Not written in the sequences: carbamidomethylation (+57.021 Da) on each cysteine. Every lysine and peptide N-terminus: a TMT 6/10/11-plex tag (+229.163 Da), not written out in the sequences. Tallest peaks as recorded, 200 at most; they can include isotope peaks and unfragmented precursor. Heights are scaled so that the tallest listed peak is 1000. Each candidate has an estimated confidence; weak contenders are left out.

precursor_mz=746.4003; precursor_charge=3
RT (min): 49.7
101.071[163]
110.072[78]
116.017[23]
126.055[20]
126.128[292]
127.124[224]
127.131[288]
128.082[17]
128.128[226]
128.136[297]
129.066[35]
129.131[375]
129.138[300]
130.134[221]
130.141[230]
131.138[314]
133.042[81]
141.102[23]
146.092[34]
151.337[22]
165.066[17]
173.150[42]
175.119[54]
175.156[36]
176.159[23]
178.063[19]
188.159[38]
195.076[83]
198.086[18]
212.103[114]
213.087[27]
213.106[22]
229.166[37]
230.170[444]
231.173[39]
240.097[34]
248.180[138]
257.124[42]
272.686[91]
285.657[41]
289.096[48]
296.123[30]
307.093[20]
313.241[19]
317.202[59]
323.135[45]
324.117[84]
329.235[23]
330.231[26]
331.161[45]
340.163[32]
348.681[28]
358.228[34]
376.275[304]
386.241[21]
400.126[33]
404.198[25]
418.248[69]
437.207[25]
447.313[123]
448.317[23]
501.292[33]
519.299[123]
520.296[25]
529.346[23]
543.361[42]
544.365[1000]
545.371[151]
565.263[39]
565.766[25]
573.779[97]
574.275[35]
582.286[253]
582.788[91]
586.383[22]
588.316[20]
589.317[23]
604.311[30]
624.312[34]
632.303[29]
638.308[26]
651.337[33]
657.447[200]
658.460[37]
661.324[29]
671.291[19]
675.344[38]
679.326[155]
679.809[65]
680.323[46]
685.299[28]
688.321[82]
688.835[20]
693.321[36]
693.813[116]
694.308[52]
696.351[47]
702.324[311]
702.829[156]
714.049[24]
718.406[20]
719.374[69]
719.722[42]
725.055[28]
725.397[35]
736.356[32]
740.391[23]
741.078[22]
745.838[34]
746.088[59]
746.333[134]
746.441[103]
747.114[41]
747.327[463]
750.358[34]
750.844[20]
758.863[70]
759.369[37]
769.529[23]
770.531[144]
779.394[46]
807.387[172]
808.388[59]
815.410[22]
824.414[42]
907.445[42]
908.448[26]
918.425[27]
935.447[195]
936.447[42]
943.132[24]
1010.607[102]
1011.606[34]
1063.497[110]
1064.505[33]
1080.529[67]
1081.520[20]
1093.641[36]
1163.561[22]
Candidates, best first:
* STTCQQQM(ox)QELLPAK: 90%
Mods: oxidation on M8; Elemental formula: C88[13C]8H163N23[15N]2O31S2; Bond coverage: 12 of 14; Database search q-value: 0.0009; Source protein: Complement factor B (CFB, P81187); Protein positions: 612-626; Taxon: Bos taurus; Order taken from the database: M8-E10
Ions assigned:
m/z 101.071: Imm-Q
m/z 126.128: tag reporter
m/z 127.124: tag reporter
m/z 127.131: tag reporter
m/z 128.128: tag reporter
m/z 128.136: tag reporter
m/z 129.131: tag reporter
m/z 129.138: tag reporter
m/z 130.134: tag reporter
m/z 130.141: tag reporter
m/z 131.138: tag reporter
m/z 133.042: Imm-C(cam)
m/z 230.170: tag ion
m/z 231.173: tag ion isotope
m/z 257.124: internal QQ
m/z 272.686: y3++
m/z 289.096: internal CQ
m/z 317.202: b1+
m/z 376.275: y1+
m/z 418.248: b2+
m/z 447.313: y2+
m/z 448.317: y2+ isotope
m/z 501.292: b3-H2O+
m/z 519.299: b3+
m/z 544.365: y3+
m/z 545.371: y3+ isotope
m/z 657.447: y4+
m/z 661.324: b4-H2O+
m/z 679.326: b4+
m/z 725.055: precursor-CH4SO+++
m/z 740.391: precursor-H2O+++
m/z 770.531: y5+
m/z 779.394: a5+
m/z 807.387: b5+
m/z 808.388: b5+ isotope
m/z 907.445: a6+
m/z 908.448: a6+ isotope
m/z 918.425: b6-NH3+
m/z 935.447: b6+
m/z 936.447: b6+ isotope
m/z 1010.607: y7-NH3+
m/z 1011.606: y7-NH3+ isotope
m/z 1063.497: b7+
m/z 1064.505: b7+ isotope

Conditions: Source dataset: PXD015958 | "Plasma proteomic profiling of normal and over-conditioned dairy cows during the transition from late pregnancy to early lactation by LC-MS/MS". Sample species: Bos taurus. The sample: strain: Holstein; material: blood plasma. The proteins were cleaved with trypsin. For these measurements the instrument was Q Exactive Plus.